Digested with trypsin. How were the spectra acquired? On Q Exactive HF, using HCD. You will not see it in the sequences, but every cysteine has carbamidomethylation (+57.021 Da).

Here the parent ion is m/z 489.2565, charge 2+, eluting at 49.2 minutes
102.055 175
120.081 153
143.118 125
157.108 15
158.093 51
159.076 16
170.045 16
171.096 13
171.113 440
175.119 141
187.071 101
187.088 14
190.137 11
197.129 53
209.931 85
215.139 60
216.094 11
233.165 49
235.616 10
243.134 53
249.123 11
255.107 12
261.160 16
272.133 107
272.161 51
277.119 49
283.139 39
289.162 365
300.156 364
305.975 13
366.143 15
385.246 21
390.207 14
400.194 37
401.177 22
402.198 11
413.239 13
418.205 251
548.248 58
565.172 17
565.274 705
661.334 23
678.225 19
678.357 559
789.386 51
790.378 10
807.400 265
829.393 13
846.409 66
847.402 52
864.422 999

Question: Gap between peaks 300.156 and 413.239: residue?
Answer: That is a gap of 113.083, so it matches leucine or isoleucine (L/I) (residue mass 113.084).

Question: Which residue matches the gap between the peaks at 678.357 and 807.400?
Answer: Observed 129.043, residue mass 129.043, matched to glutamate (E).

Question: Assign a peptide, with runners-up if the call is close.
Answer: LGELFENR, 99%

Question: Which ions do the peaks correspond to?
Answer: 102.06 imm. E; 120.08 imm. F; 143.12 a2; 157.11 y1-H2O; 158.09 y1-NH3; 159.08 internal-GE-CO; 171.11 b2; 175.12 y1; 187.07 internal-GE; 215.14 internal-EL-CO; 233.17 internal-LF-CO; 243.13 internal-EL; 249.12 internal-FE-CO; 261.16 internal-LF; 272.13 y2-NH3; 272.16 a3; 277.12 internal-FE; 283.14 y4^2+; 289.16 y2; 300.16 b3; 385.25 a4; 400.19 y3-H2O; 401.18 y3-NH3; 413.24 b4; 418.21 y3; 548.25 y4-NH3; 565.27 y4; 661.33 y5-NH3; 678.36 y5; 789.39 y6-H2O; 790.38 y6-NH3; 807.40 y6; 846.41 y7-H2O; 847.40 y7-NH3; 864.42 y7

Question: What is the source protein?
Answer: N-acetylmuramoyl-l-alanine amidase (SAMEA1710456_02148, A0AAX3H0V0), residues 115 to 122; the same sequence is also encoded elsewhere (other genes: 2).